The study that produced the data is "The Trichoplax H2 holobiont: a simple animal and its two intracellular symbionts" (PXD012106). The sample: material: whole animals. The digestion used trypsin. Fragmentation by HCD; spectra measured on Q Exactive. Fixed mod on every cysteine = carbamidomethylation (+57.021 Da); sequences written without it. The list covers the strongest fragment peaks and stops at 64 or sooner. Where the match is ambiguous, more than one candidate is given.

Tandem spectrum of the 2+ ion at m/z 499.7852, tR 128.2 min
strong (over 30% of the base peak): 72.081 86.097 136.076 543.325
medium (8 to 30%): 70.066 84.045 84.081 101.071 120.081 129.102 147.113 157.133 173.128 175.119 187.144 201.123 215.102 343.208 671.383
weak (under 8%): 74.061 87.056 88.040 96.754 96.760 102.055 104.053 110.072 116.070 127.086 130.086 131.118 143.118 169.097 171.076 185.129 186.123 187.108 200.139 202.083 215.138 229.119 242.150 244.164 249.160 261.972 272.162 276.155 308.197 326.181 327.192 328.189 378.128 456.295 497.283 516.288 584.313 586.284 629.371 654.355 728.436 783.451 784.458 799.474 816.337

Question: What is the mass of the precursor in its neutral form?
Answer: Result 997.556 Da; calc: (m/z − 1.00728) × 2.

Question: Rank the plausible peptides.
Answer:
  VDLQSLPAR 99%

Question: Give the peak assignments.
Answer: 175.119: y1, 343.208: y3, 456.295: y4, 543.325: y5, 272.162: y5 2+, 671.383: y6, 784.458: y7, 215.102: b2, 328.189: b3, 326.181: y3-NH3, 654.355: y6-NH3, 327.192: y6-H2O 2+, 187.108: a2, 169.097: internal-PA, 173.128: internal-SL-CO, 201.123: internal-SL, 229.119: internal-DL, 242.150: internal-LQ, 70.066: P immonium, 72.081: V immonium, 84.045: Q-NH3 immonium, 86.097: L/I immonium, 88.040: D immonium, 101.071: Q immonium